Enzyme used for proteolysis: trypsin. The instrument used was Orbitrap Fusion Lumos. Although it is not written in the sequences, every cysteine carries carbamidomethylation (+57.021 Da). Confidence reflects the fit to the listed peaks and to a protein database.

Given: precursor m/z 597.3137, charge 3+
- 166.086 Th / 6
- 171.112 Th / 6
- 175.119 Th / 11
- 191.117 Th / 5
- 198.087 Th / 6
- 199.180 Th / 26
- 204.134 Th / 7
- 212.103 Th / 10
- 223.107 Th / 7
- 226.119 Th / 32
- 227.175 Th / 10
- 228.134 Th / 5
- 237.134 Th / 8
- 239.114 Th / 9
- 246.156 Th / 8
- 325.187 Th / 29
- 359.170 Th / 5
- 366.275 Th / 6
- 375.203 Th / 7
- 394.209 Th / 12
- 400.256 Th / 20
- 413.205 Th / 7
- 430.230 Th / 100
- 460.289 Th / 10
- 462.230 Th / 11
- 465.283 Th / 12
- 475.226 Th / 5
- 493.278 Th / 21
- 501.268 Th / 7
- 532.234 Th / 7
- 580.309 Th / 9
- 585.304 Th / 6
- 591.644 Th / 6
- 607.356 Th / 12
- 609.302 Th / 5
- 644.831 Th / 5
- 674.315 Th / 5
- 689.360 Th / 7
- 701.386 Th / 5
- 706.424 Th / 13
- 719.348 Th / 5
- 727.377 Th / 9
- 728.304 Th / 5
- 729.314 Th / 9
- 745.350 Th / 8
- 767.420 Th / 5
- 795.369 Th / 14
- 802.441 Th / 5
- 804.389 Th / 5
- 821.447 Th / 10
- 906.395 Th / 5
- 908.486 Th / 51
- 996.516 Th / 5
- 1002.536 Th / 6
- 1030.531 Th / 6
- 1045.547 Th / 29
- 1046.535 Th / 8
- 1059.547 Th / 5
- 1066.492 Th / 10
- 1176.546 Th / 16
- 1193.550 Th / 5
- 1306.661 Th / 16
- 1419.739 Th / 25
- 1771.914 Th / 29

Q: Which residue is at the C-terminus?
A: Arginine, i.e. R.

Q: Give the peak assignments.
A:
y(1): 175.119
y(4): 460.289
y(5): 607.356
y(6): 706.424
y(7): 821.447
y(8): 908.486
y(9): 1045.547
y(11): 1306.661
y(12): 1419.739
y(11)-H2O 2+: 644.831
b(5)-H2O: 580.309
b(6)-H2O: 727.377
b(9)-H2O: 1066.492
parent-NH3 3+: 591.644
internal LNF: 375.203

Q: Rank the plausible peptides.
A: QEILNFHSDVFSVVR (high)

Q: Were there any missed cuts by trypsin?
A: No missed cleavages.

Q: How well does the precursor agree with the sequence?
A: With a calculated m/z of 597.3126, the error comes to +1.9 ppm.

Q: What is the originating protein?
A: Uncharacterized protein (g.14007, A0A1B6FNP0, Cuerna arida), residues 5 to 19 (not unique: other genes encoding it, 1).